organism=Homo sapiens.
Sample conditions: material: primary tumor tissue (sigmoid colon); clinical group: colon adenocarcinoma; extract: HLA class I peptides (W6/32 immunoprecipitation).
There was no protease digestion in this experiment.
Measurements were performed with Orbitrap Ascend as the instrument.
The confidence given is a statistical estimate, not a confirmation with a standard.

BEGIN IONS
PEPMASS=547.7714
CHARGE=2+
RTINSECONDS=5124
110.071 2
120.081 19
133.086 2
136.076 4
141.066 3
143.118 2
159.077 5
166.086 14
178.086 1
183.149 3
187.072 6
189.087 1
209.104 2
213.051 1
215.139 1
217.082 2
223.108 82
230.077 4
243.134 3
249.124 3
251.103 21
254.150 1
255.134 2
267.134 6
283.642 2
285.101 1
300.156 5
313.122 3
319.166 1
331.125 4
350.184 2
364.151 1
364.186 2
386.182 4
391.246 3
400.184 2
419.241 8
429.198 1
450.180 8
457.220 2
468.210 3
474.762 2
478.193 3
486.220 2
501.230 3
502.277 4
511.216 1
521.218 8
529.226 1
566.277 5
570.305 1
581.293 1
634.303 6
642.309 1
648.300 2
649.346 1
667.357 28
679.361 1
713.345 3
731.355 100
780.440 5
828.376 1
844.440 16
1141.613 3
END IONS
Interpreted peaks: imm. H at 110.07; imm. F at 120.08; imm. Y at 136.08; y1 at 166.09; int(AH) at 209.10; a2 at 223.11; y2-CH4SO at 249.12; b2 at 251.10; int(HM(+15.99)) at 285.10; y2 at 313.12; b3 at 364.19; y3-CH4SO at 386.18; int(PLAH) at 419.24; y3 at 450.18; y4-CH4SO at 457.22; y4 at 521.22; int(PLAHM(+15.99)) at 566.28; y5-CH4SO at 570.31; y5 at 634.30; y6-CH4SO at 667.36; y6 at 731.36; y7-CH4SO at 780.44; y7 at 844.44
Possible sequences:
1. SYLPLAHM(+15.99)F (99%)
Formula: C52H75N11O13S
Error: +1.5 ppm
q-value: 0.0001
Protein's organism: Homo sapiens
Order taken from the database: S1-Y2
Likely co-fragmented peptide: GEIEGLNDTF/2 at m/z 547.75, with b2 at 187.07; y2 at 267.13; b3 at 300.16; b4 at 429.20; b5 at 486.22; b7 at 713.35; b8 at 828.38